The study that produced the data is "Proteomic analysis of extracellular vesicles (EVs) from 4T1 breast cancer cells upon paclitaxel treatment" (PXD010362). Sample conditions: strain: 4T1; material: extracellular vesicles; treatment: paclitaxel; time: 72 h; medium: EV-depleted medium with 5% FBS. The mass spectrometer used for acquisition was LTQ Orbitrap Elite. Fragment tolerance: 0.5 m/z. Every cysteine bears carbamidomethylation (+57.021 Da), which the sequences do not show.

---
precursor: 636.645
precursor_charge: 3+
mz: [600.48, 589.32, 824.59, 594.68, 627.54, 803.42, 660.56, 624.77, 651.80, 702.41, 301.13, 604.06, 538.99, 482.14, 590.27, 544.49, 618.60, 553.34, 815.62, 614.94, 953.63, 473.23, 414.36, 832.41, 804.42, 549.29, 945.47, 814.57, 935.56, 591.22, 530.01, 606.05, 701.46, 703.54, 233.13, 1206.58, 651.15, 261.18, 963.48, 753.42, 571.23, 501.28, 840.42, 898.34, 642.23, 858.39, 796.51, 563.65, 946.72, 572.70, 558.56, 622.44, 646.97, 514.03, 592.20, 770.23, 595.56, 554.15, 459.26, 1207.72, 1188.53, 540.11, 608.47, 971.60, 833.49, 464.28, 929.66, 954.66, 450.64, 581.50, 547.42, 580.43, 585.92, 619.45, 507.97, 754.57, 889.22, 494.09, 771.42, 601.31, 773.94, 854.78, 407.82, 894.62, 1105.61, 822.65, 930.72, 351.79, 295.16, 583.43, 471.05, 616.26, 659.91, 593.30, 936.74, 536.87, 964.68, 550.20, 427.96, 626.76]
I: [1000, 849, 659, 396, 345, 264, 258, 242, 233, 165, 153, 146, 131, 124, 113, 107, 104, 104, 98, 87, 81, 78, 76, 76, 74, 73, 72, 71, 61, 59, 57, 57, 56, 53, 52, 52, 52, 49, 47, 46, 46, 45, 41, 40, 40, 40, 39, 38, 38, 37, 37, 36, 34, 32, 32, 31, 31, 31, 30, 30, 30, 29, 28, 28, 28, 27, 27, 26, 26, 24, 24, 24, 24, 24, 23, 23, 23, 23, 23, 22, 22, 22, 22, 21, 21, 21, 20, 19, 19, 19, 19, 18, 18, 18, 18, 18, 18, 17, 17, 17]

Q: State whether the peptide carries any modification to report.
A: Yes, the peptide carries oxidation on M4.

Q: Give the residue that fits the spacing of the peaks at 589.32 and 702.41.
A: The match is leucine or isoleucine (L/I): gap 113.09, residue mass 113.08.

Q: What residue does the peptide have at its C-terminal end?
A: Lysine, K.

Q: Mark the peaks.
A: 832.41 (y7), 1206.58 (y10 +MEN), 604.06 (y10++), 660.56 (y11++ +I), 589.32 (b5), 702.41 (b6 +I), 482.14 (b8++ +ME), 538.99 (b9++ +N), 824.59 (b14++), 590.27 (b5 isotope), 703.54 (b6 isotope), 1207.72 (y10 isotope)

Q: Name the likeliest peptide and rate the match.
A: IGDM[+15.9949]RIMENNLESELK (prob. 0.90)

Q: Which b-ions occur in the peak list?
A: b5, b6, b8, b9 and b14.

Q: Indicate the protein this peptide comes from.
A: Dedicator of cytokinesis protein 7 (Dock7, Q8R1A4), residues 756 to 771.

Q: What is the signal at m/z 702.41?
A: m/z 702.41 represents b6, namely the first 6 residues (IGDMRI), charge 1+.